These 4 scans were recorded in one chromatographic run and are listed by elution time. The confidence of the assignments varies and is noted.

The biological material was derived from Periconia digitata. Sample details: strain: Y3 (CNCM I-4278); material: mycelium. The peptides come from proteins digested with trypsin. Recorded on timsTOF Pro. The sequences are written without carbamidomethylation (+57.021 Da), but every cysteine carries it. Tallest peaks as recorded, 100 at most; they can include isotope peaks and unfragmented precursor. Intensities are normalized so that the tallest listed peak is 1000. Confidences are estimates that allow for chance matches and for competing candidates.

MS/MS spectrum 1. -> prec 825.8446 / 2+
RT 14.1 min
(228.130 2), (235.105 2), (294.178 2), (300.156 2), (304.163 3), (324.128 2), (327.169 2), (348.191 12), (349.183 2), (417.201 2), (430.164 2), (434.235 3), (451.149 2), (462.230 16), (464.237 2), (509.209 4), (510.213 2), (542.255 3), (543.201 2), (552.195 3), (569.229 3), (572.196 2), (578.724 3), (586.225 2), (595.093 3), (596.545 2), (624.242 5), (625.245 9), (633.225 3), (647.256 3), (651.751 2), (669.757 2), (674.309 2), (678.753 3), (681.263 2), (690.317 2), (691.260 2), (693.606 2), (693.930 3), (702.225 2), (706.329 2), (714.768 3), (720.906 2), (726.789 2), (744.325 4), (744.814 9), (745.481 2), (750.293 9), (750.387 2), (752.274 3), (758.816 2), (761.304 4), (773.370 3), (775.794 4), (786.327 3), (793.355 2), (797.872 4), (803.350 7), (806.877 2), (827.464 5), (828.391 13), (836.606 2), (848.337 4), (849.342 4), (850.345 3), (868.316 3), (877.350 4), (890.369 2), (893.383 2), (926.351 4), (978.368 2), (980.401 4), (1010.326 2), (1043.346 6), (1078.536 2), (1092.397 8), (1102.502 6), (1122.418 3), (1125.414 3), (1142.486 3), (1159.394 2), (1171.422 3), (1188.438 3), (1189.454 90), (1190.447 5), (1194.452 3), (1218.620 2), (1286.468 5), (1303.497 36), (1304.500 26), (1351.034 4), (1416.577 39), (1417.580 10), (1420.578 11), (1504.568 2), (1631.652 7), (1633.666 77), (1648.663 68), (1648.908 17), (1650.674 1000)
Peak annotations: y5 at 624.242; y6 +H at 761.304; y7 +S at 848.337; y9 +DE at 1092.397; y10 +P at 1189.454; y11 +N at 1303.497; y12 +I at 1416.577; b2 +YA at 235.105; b3 +I at 348.191; b4 +N at 462.230; b6 +PD at 674.309; b7 +E at 803.350; b13 at 1504.568; y10-H2O++ at 586.225; y11-NH3 at 1286.468; b5-NH3 at 542.255; b7-NH3 at 786.327; b12-NH3++ at 678.753; a4 at 434.235; precursor at 1650.674; y7 13C at 849.342; y7 13C2 at 850.345; y10 13C at 1190.447; y11 13C at 1304.500; y12 13C at 1417.580
Peptide matches: {"YAINPDESHDACMK": "60%"}

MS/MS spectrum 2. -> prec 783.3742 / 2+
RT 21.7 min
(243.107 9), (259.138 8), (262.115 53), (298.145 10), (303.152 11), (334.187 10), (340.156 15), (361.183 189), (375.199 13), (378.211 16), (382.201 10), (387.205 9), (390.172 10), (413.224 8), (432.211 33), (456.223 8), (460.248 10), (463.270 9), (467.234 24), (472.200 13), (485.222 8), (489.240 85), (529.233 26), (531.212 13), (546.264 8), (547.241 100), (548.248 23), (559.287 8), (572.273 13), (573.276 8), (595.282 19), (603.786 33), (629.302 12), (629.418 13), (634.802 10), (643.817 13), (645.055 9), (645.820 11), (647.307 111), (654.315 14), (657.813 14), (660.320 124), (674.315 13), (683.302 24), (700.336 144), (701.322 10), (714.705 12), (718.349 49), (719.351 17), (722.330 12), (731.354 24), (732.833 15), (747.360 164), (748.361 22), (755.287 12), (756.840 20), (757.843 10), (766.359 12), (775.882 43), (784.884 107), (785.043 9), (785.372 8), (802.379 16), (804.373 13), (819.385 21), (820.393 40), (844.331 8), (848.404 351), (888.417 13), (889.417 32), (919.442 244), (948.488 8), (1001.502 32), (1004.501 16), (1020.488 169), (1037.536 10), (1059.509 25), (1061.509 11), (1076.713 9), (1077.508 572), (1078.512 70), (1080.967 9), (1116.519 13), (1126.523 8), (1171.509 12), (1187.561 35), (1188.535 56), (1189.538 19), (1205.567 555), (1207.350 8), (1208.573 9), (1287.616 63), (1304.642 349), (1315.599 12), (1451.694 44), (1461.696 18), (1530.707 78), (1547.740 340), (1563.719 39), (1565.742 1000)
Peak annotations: y4 at 432.211; y5 +D at 547.241; y6 +I at 660.320; y7 +S at 747.360; y8 +T at 848.404; y9 +A at 919.442; y10 +T at 1020.488; y11 +G at 1077.508; y13 +VQ at 1304.642; y14 +F at 1451.694; b2 +NF at 262.115; b3 +V at 361.183; b4 +Q at 489.240; b5 +G at 546.264; b6 +T at 647.307; b7 +A at 718.349; b8 +T at 819.385; b12 at 1205.567; y11-H2O at 1059.509; y13-NH3 at 1287.616; y13-H2O++ at 643.817; b5-NH3 at 529.233; b6-H2O at 629.302; b7-H2O at 700.336; b7-NH3 at 701.322; b8-NH3 at 802.379; b9-H2O at 888.417; b10-H2O at 1001.502; b11-H2O at 1116.519; b12-H2O at 1187.561; b12-NH3 at 1188.535; precursor at 1565.742; internal-FVQ at 375.199; y5 13C at 548.248; b7 13C at 719.351; y7 13C at 748.361; y11 13C at 1078.512; b12-NH3 13C at 1189.538
Peptide matches: {"NFVQGTATSIDAEGR": "99%"}

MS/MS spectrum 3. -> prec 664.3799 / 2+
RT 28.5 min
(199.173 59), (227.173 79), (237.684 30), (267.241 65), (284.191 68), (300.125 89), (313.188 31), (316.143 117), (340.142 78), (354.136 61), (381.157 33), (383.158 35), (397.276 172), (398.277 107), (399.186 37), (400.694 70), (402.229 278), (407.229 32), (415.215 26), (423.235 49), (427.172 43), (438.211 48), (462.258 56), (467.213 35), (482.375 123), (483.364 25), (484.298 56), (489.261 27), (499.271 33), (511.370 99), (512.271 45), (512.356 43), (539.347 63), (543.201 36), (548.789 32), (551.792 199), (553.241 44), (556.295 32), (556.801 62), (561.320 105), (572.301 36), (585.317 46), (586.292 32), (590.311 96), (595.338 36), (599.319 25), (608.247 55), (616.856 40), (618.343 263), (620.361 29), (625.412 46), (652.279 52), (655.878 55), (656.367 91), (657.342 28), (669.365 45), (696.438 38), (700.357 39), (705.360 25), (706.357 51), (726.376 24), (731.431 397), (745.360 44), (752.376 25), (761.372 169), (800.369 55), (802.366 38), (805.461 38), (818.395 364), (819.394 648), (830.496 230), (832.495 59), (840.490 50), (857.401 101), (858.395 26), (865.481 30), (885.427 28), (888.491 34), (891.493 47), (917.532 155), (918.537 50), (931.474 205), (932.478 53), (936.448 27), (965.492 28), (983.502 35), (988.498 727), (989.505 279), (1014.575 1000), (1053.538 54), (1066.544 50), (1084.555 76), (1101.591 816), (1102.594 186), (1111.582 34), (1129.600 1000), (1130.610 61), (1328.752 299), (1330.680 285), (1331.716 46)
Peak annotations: y4 at 402.229; y5 +S at 489.261; y6 +T at 590.311; y8 +GN at 761.372; y9 +G at 818.395; y10 +L at 931.474; y11 +G at 988.498; y12 +L at 1101.591; b2 +LL at 227.173; b4 +LG at 397.276; y6-H2O at 572.301; y9-H2O++ at 400.694; y12-NH3 at 1084.555; y13-NH3++ at 599.319; y10 13C at 932.478; y11 13C at 989.505; y12 13C at 1102.594
Peptide matches: {"LLLGLGGNTSPSAK": "99%"}

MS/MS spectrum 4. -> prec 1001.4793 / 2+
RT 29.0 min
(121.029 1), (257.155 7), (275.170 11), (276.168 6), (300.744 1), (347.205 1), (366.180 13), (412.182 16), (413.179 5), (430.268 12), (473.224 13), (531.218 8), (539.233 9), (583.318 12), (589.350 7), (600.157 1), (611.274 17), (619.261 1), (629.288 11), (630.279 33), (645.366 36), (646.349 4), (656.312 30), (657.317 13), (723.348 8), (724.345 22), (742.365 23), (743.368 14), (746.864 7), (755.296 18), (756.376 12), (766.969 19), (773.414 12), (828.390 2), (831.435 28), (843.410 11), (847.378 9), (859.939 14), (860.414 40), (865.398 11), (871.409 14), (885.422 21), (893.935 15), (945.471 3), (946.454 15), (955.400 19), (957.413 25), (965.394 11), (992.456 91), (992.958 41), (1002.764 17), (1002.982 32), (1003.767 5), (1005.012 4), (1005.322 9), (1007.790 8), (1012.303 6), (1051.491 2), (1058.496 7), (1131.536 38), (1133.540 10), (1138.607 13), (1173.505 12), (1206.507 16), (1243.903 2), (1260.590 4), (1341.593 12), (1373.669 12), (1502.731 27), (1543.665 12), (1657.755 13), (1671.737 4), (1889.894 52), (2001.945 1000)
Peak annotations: y2 +QK at 275.170; y6 at 645.366; y7 +Q at 773.414; y9 +DG at 945.471; y10 +W at 1131.536; y11 +E at 1260.590; y12 +L at 1373.669; y16++ at 893.935; b7 at 629.288; b8 +L at 742.365; b9 +E at 871.409; b15 at 1543.665; y7-NH3 at 756.376; y16-NH3++ at 885.422; b5-H2O at 412.182; b7-H2O at 611.274; precursor-H2O++ at 992.456; precursor at 2001.945; b8 13C at 743.368; precursor-H2O++ 13C at 992.958
Peptide matches: {"SGAVDAQLEWDGQGELAQK": "90%"}